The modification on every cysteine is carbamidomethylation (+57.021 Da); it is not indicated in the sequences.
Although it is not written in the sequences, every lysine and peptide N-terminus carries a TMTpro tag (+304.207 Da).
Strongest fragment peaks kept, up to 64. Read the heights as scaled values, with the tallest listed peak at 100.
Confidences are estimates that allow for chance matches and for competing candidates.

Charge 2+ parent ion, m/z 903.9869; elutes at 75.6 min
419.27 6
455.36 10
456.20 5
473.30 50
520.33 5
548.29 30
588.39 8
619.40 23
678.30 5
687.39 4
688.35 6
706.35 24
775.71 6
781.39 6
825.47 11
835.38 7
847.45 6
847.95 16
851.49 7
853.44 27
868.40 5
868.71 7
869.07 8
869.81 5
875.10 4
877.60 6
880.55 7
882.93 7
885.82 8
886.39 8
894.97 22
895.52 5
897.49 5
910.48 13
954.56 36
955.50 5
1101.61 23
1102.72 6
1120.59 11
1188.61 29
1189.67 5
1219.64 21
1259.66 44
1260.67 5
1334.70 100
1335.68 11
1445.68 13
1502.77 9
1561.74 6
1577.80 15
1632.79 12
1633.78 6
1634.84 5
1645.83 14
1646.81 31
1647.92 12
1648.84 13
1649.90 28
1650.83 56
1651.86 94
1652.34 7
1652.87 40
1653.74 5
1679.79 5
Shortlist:
- GGEASFGPLVDQVAR (0.99)
Precursor error: -0.2 ppm
Share of listed intensity explained: 57%
Bond coverage: 11 of 14
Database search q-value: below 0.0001
Protein match: Carrier domain-containing protein (KY5_2298c, A0A291Q723)
Residues whose order the peaks leave open: G1-G2, P8-L9, Q12-V13
Labelled peaks:
| m/z | ion |
|---|---|
| 1334.70 | b11 |
| 473.30 | y4 |
| 1259.66 | y12 |
| 954.56 | y9 |
| 548.29 | b3 |
| 1188.61 | y11 |
| 853.44 | b6 |
| 706.35 | b5 |
| 1101.61 | y10 |
| 619.40 | b4 |
| 894.97 | precursor-H2O++ |
| 1219.64 | b10 |
| 910.48 | b7 |
| 1445.68 | y14 or b12-NH3 |
| 1632.79 | b14 |
| 825.47 | a6 |
| 1335.68 | b11 isotope |
| 1120.59 | b9 |
| 455.36 | y4-H2O |
| 588.39 | y5 |
| 835.38 | b6-H2O |
| 880.55 | y8-NH3 |
| 1633.78 | b14 isotope |
| 688.35 | b5-H2O |
| 419.27 | b2 |
| 1561.74 | b13 |
| 520.33 | a3 |
| 1189.67 | y11 isotope |
| 955.50 | y9 isotope |
| 897.49 | y8 |
| 678.30 | a5 |
| 1260.67 | y12 isotope |
| 687.39 | y6 |

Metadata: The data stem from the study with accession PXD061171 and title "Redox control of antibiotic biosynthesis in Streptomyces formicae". Sample source (organism): Streptomyces formicae. Sample details: material: whole-cell biomass; medium: SFM agar; time: 5 days growth. Protease used: trypsin. MS/MS on Orbitrap Eclipse, fragmentation by CID. MS2 resolution: low (0.5 m/z tolerance).